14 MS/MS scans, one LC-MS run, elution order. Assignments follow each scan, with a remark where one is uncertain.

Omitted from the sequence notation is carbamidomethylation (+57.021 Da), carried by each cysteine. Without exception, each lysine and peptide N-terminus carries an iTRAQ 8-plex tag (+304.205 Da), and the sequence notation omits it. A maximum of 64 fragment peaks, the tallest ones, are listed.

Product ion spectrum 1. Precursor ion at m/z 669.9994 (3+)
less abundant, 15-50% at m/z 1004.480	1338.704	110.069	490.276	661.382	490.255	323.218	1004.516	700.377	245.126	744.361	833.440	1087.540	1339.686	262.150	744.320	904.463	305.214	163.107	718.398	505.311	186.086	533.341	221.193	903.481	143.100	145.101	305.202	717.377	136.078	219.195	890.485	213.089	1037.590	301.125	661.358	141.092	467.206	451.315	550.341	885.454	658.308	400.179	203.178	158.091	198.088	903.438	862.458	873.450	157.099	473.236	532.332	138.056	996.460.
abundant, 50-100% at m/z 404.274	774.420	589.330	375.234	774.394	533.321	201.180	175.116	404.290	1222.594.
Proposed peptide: VEQGN[Deamidated]GNTEGQVDISR (prob. 0.80); VEQGNGN[Deamidated]TEGQVDISR (prob. 0.10)
Assigned peaks (top candidate):
m/z 158.091: y(1)-NH3
m/z 175.116: y(1)
m/z 186.086: internal-QG
m/z 245.126: y(2)-NH3
m/z 262.150: y(2)
m/z 375.234: y(3)
m/z 400.179: internal-GQVD
m/z 404.274: b(1)
m/z 473.236: y(4)-NH3
m/z 490.255: y(4)
m/z 533.321: b(2)
m/z 589.330: y(5)
m/z 661.382: b(3)
m/z 700.377: b(4)-H2O
m/z 717.377: y(6)
m/z 718.398: b(4)
m/z 774.420: y(7)
m/z 833.440: b(5)
m/z 885.454: y(8)-H2O
m/z 903.438: y(8)
m/z 1004.480: b(7)
m/z 1004.516: y(9)
m/z 1087.540: b(8)-H2O

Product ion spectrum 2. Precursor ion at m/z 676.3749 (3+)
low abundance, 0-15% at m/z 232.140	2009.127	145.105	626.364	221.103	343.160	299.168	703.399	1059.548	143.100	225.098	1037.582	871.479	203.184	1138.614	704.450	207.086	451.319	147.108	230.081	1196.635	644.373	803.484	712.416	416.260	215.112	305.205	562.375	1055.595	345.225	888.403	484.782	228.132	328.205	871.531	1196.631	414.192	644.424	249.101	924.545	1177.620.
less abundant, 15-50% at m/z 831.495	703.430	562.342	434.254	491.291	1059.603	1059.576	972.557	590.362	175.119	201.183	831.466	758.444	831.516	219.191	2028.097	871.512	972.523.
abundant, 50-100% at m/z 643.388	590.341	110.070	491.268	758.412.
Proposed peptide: EGVIQHSTIN[Deamidated]NLAIGR (prob. 0.98)
Bond coverage: 14 of 15
Assigned peaks:
m/z 110.070: imm(H)
m/z 175.119: y(1)
m/z 207.086: internal-HS-H2O
m/z 215.112: y(2)-NH3
m/z 225.098: internal-HS
m/z 228.132: internal-NL
m/z 232.140: y(2)
m/z 343.160: internal-IN[Deamidated]N
m/z 345.225: y(3)
m/z 416.260: y(4)
m/z 434.254: b(1)
m/z 484.782: b(6) 2+
m/z 491.268: b(2)
m/z 562.342: a(3)
m/z 590.341: b(3)
m/z 626.364: y(6)-NH3
m/z 643.388: y(6)
m/z 703.430: b(4)
m/z 758.412: y(7)
m/z 831.495: b(5)
m/z 871.512: y(8)
m/z 972.557: y(9)
m/z 1037.582: b(7)-H2O
m/z 1055.595: b(7)
m/z 1059.576: y(10)
m/z 1138.614: b(8)-H2O
m/z 1196.635: y(11)

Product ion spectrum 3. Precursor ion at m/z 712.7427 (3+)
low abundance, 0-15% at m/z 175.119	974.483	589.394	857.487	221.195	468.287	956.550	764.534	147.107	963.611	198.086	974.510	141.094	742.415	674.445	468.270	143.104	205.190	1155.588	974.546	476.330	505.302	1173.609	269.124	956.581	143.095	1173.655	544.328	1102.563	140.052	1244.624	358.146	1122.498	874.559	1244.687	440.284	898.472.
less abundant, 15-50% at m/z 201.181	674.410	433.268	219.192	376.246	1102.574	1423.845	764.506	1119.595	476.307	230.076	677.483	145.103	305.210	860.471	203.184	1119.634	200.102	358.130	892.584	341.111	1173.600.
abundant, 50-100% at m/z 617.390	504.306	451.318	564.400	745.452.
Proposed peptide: AGAIGAN[Deamidated]NQAAQSILK (prob. 0.95)
Bond coverage: 15 of 15
Source protein: Proteasome alpha-type subunits domain-containing protein (Ahy_B02g061349, A0A445AKS9)
Assigned peaks:
m/z 200.102: internal-QA
m/z 230.076: internal-N[Deamidated]N
m/z 305.210: intact tag
m/z 376.246: b(1)
m/z 433.268: b(2)
m/z 451.318: y(1)
m/z 476.307: a(3)
m/z 504.306: b(3)
m/z 564.400: y(2)
m/z 589.394: a(4)
m/z 617.390: b(4)
m/z 674.410: b(5)
m/z 677.483: y(3)
m/z 745.452: b(6)
m/z 764.506: y(4)
m/z 860.471: b(7)
m/z 874.559: y(5)-H2O
m/z 892.584: y(5)
m/z 963.611: y(6)
m/z 974.510: b(8)
m/z 1102.574: b(9)
m/z 1155.588: b(10)-H2O
m/z 1173.609: b(10)

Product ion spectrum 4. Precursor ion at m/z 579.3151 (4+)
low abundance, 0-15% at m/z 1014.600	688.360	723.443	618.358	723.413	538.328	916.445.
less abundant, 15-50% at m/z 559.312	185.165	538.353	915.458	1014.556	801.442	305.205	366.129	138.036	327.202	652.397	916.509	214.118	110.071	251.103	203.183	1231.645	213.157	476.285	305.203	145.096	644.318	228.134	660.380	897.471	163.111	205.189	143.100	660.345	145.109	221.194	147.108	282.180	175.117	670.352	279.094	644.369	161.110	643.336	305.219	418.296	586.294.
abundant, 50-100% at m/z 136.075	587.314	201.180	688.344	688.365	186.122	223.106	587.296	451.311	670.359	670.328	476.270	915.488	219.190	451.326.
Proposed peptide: NGQ[Ammonia-loss]TLNVLVSYDANSK (prob. 0.60); N[Ammonia-loss]GQTLNVLVSYDANSK (prob. 0.15); another sequence or form (prob. 0.25)
Positional isomers that this scan does not fully resolve.
Assigned peaks (top candidate):
m/z 136.075: imm(Y)
m/z 327.202: internal-LNV
m/z 366.129: internal-SYD
m/z 451.326: y(1)
m/z 476.285: b(2)
m/z 538.353: y(2)
m/z 559.312: a(3)
m/z 587.314: b(3)
m/z 652.397: y(3)
m/z 670.352: b(4)-H2O
m/z 688.360: b(4)
m/z 723.443: y(4)
m/z 801.442: b(5)
m/z 897.471: b(6)-H2O
m/z 915.488: b(6)
m/z 1014.556: b(7)

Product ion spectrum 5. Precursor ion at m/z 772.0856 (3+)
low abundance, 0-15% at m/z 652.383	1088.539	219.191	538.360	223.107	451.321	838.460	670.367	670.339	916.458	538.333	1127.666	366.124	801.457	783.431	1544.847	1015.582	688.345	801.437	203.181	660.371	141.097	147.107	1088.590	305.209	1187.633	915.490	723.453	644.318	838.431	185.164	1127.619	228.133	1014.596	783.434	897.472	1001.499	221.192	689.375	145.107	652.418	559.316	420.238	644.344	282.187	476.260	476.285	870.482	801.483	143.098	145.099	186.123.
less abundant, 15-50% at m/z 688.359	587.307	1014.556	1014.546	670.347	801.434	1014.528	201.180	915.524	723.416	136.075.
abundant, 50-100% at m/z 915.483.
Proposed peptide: NGQ[Ammonia-loss]TLNVLVSYDANSK (prob. 0.60); N[Ammonia-loss]GQTLNVLVSYDANSK (prob. 0.15); another sequence or form (prob. 0.25)
Positional isomers that this scan does not fully resolve.
Assigned peaks (top candidate):
m/z 136.075: imm(Y)
m/z 228.133: internal-LN
m/z 451.321: y(1)
m/z 476.285: b(2)
m/z 538.360: y(2)
m/z 559.316: a(3)
m/z 587.307: b(3)
m/z 652.383: y(3)
m/z 670.347: b(4)-H2O
m/z 688.359: b(4)
m/z 723.416: y(4)
m/z 783.431: b(5)-H2O
m/z 801.437: b(5)
m/z 838.460: y(5)
m/z 897.472: b(6)-H2O
m/z 915.483: b(6)
m/z 1014.556: b(7)
m/z 1088.539: y(7)
m/z 1127.619: b(8)
m/z 1187.633: y(8)

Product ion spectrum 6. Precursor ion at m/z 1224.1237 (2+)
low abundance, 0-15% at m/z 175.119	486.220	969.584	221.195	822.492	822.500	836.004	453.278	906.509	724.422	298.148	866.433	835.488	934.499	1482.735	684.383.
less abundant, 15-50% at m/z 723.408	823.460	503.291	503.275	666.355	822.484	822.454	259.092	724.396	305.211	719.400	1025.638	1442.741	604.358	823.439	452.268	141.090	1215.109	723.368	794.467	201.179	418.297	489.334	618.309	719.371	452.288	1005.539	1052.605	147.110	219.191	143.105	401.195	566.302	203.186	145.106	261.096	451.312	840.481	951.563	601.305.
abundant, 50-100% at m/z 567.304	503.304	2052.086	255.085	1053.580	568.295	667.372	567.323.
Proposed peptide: IAN[Deamidated]DTNAGLGSYVFTN[Deamidated]SIQR (prob. 0.95)
Bond coverage: 11 of 19
Source protein: Succinate-semialdehyde dehydrogenase (Ahy_A07g035935, A0A445CEU3)
Assigned peaks:
m/z 175.119: y(1)
m/z 305.211: intact tag
m/z 418.297: b(1)
m/z 489.334: b(2)
m/z 503.291: y(4)
m/z 601.305: y(5)-NH3
m/z 604.358: b(3)
m/z 618.309: y(5)
m/z 719.371: y(6)
m/z 719.400: b(4)
m/z 866.433: y(7)
m/z 1215.109: parent-H2O 2+
m/z 1442.741: y(13)
m/z 1482.735: b(12)

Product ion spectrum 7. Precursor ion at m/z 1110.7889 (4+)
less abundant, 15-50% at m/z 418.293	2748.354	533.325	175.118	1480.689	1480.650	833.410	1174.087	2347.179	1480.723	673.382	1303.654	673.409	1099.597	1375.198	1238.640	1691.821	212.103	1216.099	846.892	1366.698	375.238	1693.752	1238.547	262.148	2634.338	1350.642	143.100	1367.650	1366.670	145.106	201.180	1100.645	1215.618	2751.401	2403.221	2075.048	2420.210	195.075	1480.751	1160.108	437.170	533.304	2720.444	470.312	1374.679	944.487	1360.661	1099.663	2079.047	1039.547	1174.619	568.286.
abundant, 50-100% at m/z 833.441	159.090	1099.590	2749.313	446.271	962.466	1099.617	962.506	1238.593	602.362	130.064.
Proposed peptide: LNAQRPDNRIESEGGYIETWNPN[Deamidated]NQEFQ[Deamidated]CAGVALSR (prob. 0.50); LNAQRPDNRIESEGGYIETWNPN[Deamidated]N[Deamidated]QEFQCAGVALSR (prob. 0.15); LNAQRPDNRIESEGGYIETWNPN[Deamidated]NQEFQCAGVALSR picked at isotope +1 (prob. 0.05); LNAQRPDNRIESEGGYIETWNPNNQEFQ[Deamidated]CAGVALSR picked at isotope +1 (prob. 0.05); another sequence or form (prob. 0.25)
Assigned peaks (top candidate):
m/z 159.090: imm(W)
m/z 175.118: y(1)
m/z 212.103: internal-NP
m/z 262.148: y(2)
m/z 375.238: y(3)
m/z 418.293: b(1)
m/z 446.271: y(4)
m/z 602.362: y(6)
m/z 673.409: y(7)
m/z 833.441: y(8)
m/z 846.892: y(15) 2+
m/z 962.466: y(9)
m/z 962.506: b(15)-H2O 2+
m/z 1099.617: b(7)
m/z 1174.087: b(18) 2+
m/z 1215.618: b(19)-H2O 2+
m/z 1216.099: b(19)-NH3 2+
m/z 1238.593: y(11)
m/z 1374.679: b(21) 2+
m/z 1480.689: y(13)
m/z 1480.723: b(23) 2+
m/z 2347.179: b(18)
m/z 2634.338: b(20)
m/z 2748.354: b(21)

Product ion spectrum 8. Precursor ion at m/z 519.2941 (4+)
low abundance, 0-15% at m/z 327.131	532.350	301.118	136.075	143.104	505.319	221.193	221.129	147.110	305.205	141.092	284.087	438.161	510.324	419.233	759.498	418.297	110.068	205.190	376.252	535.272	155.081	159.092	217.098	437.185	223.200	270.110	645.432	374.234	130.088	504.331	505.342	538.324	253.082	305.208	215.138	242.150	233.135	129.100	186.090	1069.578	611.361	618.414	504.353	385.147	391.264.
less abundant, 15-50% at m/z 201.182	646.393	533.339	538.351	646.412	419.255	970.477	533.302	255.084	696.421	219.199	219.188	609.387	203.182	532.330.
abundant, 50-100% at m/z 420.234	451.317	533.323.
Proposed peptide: N[Deamidated]LILQGDATFSASK (prob. 0.98)
Bond coverage: 8 of 13
Assigned peaks:
m/z 420.234: b(1)
m/z 451.317: y(1)
m/z 533.323: b(2)
m/z 538.351: y(2)
m/z 609.387: y(3)
m/z 618.414: a(3)
m/z 646.412: b(3)
m/z 696.421: y(4)
m/z 759.498: b(4)

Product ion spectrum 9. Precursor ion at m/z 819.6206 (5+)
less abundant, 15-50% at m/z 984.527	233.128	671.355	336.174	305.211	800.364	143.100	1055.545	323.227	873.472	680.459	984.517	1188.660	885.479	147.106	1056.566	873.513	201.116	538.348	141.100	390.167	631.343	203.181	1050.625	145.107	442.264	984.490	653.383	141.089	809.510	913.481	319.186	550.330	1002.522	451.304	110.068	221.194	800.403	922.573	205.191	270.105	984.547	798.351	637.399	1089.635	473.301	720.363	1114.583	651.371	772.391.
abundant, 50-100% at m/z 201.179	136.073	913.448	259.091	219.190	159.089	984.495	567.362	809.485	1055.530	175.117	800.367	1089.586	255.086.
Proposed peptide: HNDELAALETWDN[Deamidated]GKPYEQSAQIEIPM[Oxidation]LVR picked at isotope +1 (prob. 0.40); HNDELAALETWDNGKPYEQSAQIEIPM[Oxidation]LVR picked at isotope +2 (prob. 0.10); another sequence or form (prob. 0.50)
The 1 Da shift has two readings: isotope or deamidation.
Assigned peaks (top candidate):
m/z 110.068: imm(H)
m/z 136.073: imm(Y)
m/z 159.089: imm(W)
m/z 175.117: y(1)
m/z 305.211: intact tag
m/z 336.174: b(3) 2+
m/z 442.264: b(1)
m/z 567.362: y(5)-CH4SO
m/z 671.355: b(3)
m/z 800.367: b(4)
m/z 809.485: y(7)-CH4SO
m/z 873.472: y(7)
m/z 913.481: b(5)
m/z 922.573: y(8)-CH4SO
m/z 984.495: b(6)
m/z 1050.625: y(9)-CH4SO
m/z 1055.545: b(7)

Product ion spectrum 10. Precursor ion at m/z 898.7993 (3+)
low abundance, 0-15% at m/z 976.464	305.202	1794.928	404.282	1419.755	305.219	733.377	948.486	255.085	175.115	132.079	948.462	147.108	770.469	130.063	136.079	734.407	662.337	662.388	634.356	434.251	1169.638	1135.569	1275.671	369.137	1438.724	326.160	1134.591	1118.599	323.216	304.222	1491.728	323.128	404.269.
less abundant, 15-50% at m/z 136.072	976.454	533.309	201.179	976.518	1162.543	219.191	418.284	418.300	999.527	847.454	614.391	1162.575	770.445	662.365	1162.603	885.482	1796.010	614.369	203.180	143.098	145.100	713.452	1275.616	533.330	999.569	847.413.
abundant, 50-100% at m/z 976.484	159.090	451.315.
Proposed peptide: IDEANEWIYSGINN[Deamidated]GVYK (prob. 0.85); IDEANEWIYSGIN[Deamidated]NGVYK (prob. 0.10)
Positional isomers that this scan does not fully resolve.
Bond coverage: 15 of 17
Source protein: GST C-terminal domain-containing protein (Ahy_B04g070758, A0A444ZJ26)
Assigned peaks (top candidate):
m/z 159.090: imm(W)
m/z 418.300: b(1)
m/z 451.315: y(1)
m/z 533.330: b(2)
m/z 614.391: y(2)
m/z 662.365: b(3)
m/z 713.452: y(3)
m/z 770.469: y(4)
m/z 847.454: b(5)
m/z 885.482: y(5)
m/z 976.484: b(6)
m/z 999.527: y(6)
m/z 1162.575: b(7)
m/z 1169.638: y(8)
m/z 1275.671: b(8)
m/z 1419.755: y(10)
m/z 1438.724: b(9)

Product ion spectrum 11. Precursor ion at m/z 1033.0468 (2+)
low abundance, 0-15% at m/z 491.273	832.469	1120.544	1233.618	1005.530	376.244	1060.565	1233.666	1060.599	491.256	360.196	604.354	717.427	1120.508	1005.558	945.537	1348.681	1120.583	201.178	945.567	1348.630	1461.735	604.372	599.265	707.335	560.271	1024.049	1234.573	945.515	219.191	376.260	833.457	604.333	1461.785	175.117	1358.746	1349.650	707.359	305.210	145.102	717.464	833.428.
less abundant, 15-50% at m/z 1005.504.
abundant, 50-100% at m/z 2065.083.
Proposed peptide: ADLLDIN[Deamidated]GQIFAEQGR (prob. 0.99)
Bond coverage: 11 of 15
Assigned peaks:
m/z 175.117: y(1)
m/z 305.210: intact tag
m/z 360.196: y(3)
m/z 376.244: b(1)
m/z 491.273: b(2)
m/z 560.271: y(5)
m/z 604.354: b(3)
m/z 707.335: y(6)
m/z 717.427: b(4)
m/z 832.469: b(5)
m/z 945.567: b(6)
m/z 1005.504: y(9)
m/z 1024.049: parent-H2O 2+
m/z 1060.599: b(7)
m/z 1120.544: y(10)
m/z 1233.618: y(11)
m/z 1348.630: y(12)
m/z 1358.746: b(10)
m/z 1461.735: y(13)
m/z 2065.083: parent

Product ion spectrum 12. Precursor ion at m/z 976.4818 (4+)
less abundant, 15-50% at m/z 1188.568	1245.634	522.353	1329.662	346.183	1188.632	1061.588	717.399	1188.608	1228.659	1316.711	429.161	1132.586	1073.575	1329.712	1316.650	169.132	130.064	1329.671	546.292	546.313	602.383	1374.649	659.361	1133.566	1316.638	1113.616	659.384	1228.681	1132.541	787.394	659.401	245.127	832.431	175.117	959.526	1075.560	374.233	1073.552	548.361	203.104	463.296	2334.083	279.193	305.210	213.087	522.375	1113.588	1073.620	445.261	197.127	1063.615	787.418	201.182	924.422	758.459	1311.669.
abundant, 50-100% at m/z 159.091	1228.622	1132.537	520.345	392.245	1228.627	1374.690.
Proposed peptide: YRPSSAFN[Deamidated]TPFWTTNSGNPVWNNNSVLTVGNR (prob. 0.85); another sequence or form (prob. 0.15)
Bond coverage: 12 of 31
Source protein: Catalase (Ahy_A08g037744, A0A445BRP0)
Assigned peaks:
m/z 159.091: imm(W)
m/z 175.117: y(1)
m/z 305.210: intact tag
m/z 346.183: y(3)
m/z 546.292: y(5)
m/z 659.384: y(6)
m/z 758.459: y(7)
m/z 787.394: b(11) 2+
m/z 959.526: y(9)
m/z 1073.575: y(10)
m/z 1113.588: b(7)
m/z 1228.627: b(8)
m/z 1311.669: b(9)-H2O
m/z 1329.662: y(24)-NH3 2+
m/z 1329.671: b(9)
m/z 2334.083: b(18)

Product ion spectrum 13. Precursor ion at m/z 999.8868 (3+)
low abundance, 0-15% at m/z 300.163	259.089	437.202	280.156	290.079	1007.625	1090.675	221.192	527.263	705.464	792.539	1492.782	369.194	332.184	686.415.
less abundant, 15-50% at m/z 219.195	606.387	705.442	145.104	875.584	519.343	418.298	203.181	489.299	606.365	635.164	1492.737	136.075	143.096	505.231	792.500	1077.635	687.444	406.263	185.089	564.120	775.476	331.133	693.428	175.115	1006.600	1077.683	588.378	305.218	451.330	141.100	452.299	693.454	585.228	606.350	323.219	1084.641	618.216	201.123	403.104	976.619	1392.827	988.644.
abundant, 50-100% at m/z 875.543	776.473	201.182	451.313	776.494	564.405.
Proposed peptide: TLSVAVTNDNGDITTIADVVELK picked at isotope +1 (prob. 0.75); TLSVAVTNDN[Deamidated]GDITTIAQ[Deamidated]VVDLK (prob. 0.10); another sequence or form (prob. 0.15)
The evidence is split between these peptides.
Assigned peaks (top candidate):
m/z 406.263: b(1)
m/z 451.313: y(1)
m/z 519.343: b(2)
m/z 564.405: y(2)
m/z 606.387: b(3)
m/z 687.444: b(4)-H2O
m/z 693.454: y(3)
m/z 705.442: b(4)
m/z 775.476: y(4)-NH3
m/z 776.473: b(5)
m/z 792.500: y(4)
m/z 875.543: b(6)
m/z 1006.600: y(6)
m/z 1077.635: y(7)
m/z 1392.827: y(10)

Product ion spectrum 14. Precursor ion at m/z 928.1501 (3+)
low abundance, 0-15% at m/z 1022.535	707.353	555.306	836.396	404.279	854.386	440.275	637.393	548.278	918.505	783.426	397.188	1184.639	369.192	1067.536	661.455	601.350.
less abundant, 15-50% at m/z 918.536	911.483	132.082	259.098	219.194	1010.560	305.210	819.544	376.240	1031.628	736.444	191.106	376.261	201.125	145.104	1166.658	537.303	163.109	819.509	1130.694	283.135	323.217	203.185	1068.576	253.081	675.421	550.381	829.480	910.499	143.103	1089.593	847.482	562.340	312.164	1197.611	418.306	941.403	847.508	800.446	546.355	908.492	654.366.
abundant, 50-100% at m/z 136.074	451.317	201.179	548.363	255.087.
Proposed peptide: AWLTAALVYQYDCWN[Deamidated]GLK picked at isotope +1 (prob. 0.75); AWLTAALVYQ[Deamidated]YDCWN[Deamidated]GLK (prob. 0.15)
The 1 Da shift has two readings: isotope or deamidation.
Assigned peaks (top candidate):
m/z 136.074: imm(Y)
m/z 376.261: b(1)
m/z 451.317: y(1)
m/z 562.340: b(2)
m/z 675.421: b(3)
m/z 736.444: y(4)
m/z 819.509: a(5)
m/z 829.480: b(5)-H2O
m/z 847.508: b(5)
m/z 918.536: b(6)
m/z 1031.628: b(7)
m/z 1130.694: b(8)
m/z 1197.611: y(7)

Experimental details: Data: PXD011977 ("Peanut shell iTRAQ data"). The biological material was derived from Arachis hypogaea. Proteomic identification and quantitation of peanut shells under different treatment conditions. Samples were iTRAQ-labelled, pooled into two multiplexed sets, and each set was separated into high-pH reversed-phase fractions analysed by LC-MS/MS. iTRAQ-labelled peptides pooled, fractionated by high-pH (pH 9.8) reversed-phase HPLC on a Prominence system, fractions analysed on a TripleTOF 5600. The sample: run type: fraction series; material: shell; extract: high-pH reversed-phase peptide fraction; itraq channels: mixed treatment conditions. The peptides come from proteins digested with trypsin. The measurements were made on TripleTOF 5600.